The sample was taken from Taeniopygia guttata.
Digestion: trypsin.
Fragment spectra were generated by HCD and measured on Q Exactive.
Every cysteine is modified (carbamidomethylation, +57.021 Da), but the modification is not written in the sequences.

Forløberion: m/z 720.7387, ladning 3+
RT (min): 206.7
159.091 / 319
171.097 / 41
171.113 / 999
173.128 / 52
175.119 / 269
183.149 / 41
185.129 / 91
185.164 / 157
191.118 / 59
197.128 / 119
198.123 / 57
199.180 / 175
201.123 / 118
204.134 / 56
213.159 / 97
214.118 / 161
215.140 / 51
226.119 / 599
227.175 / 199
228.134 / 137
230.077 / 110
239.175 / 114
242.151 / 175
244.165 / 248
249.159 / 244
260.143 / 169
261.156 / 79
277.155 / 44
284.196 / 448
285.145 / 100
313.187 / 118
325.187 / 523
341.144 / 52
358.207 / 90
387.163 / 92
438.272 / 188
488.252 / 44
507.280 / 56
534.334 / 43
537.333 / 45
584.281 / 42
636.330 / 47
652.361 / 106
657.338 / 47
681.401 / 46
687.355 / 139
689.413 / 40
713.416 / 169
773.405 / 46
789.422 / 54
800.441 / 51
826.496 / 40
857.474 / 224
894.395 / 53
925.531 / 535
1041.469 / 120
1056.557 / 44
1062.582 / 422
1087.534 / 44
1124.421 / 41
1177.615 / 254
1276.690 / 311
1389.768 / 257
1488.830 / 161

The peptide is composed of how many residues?
A total of 18 residues.

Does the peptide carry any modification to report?
Negative.

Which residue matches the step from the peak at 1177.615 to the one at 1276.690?
Observed difference: 99.075. Matching residue: valine (V). Residue mass: 99.068.

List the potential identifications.
AVLYPQVIVDHPFFFLVR (99%)

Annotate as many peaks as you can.
171.113 b2 | 925.531 y7 | 325.187 internal PQV | 284.196 b3 | 1062.582 y8 | 1276.690 y10 | 175.119 y1 | 1389.768 y11 | 1177.615 y9 | 857.474 y14^2+ | 438.272 internal PQVI | 1488.830 y12 | 652.361 internal PQVIVD | 800.441 y13-NH3^2+ | 681.401 y5 | 488.252 internal YPQV | 534.334 y4

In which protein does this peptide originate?
Serpin family I member 1 (SERPINI1, H0ZLE4), residues 382 to 399.

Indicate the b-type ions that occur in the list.
b2 and b3.

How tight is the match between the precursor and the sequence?
Error +0.5 ppm vs. calculated m/z 720.7383.